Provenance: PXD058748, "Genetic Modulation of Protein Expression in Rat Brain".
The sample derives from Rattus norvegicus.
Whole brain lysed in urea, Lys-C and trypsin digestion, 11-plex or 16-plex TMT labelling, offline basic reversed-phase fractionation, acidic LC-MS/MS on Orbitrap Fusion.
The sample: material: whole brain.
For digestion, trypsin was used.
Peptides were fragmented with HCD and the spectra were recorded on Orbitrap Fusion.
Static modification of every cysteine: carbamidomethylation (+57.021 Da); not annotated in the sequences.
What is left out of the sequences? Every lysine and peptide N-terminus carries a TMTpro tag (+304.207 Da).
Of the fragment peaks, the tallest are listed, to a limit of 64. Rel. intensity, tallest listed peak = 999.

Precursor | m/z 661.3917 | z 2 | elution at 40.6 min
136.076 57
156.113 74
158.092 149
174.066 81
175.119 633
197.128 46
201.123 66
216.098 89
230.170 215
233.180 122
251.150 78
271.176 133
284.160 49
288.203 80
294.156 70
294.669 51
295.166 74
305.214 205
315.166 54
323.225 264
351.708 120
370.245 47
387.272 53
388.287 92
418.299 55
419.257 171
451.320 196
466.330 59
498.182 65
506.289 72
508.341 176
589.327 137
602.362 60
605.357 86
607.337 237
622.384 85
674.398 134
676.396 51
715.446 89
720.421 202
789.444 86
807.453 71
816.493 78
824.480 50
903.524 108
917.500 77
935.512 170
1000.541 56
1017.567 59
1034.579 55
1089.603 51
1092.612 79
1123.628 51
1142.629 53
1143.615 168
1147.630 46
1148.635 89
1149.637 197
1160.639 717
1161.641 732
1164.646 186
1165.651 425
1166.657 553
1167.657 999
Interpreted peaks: y1 (175.119) | b3 (607.337) | tag ion (305.214) | b4 (720.421) | b1 (419.257) | b6 (935.512) | y1-NH3 (158.092) | b3-H2O (589.327) | y2-NH3 (271.176) | y8 (903.524) | y6 (715.446) | b5-H2O (789.444) | y2 (288.203) | y7 (816.493) | b6-H2O (917.500) | b2 (506.289) | b5 (807.453) | y5 (602.362) | b7 (1034.579) | int(SQV) (315.166) | y3 (387.272) | y3-NH3 (370.245)
Rank 1: NSTLSQVLR - 99%
Modified residues: only the fixed ones; Formula: C50[13C]7H101N15[15N]2O18; Calculated monoisotopic mass: 1320.7686 Da; Backbone bonds with an ion: 8 of 8; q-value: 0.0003; Measured neutral mass: 1320.769 Da; Order not fixed by the main ion series: none